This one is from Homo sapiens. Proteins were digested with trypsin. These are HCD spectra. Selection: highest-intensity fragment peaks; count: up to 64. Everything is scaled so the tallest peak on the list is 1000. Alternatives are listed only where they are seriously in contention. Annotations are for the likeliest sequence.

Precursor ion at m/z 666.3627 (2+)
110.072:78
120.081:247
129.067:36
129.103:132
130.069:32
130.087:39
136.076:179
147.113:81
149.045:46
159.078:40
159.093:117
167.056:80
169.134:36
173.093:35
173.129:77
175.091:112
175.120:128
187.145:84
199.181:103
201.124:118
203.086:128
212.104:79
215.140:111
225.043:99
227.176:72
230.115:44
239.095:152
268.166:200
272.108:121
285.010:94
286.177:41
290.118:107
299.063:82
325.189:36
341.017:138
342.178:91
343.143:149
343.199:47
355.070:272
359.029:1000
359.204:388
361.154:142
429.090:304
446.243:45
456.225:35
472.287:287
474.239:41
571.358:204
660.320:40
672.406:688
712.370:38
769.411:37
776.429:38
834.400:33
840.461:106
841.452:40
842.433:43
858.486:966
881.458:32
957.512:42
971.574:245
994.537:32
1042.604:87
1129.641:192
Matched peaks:
mz,ion
175.120,y1 +R
359.204,y3 +PS
472.287,y4 +L
571.358,y5 +V
672.406,y6 +T
858.486,y7 +W
971.574,y8 +L
1042.604,y9 +A
1129.641,y10 +S
203.086,b2 +MA
290.118,b3 +S
361.154,b4 +A
474.239,b5 +L
660.320,b6 +W
342.178,y3-NH3
841.452,y7-NH3
272.108,b3-H2O
343.143,b4-H2O
456.225,b5-H2O
842.433,b8-H2O
175.091,a2
446.243,a5
159.078,AS internal
173.129,TV-CO internal
201.124,TV internal
212.104,ASA-H2O internal
230.115,ASA internal
343.199,ASAL internal
159.093,imm. W
Top hit: MASALWTVLPSR, 0.99
Precursor error: +3.1 ppm; Protein match: UDP-GalNAc:beta-1,3-N-acetylgalactosaminyltransferase 1 (B3GALNT1, O75752); Location: 1-12; Protein's organism: Homo sapiens; Order not fixed by the main ion series: M1-A2, P10-S11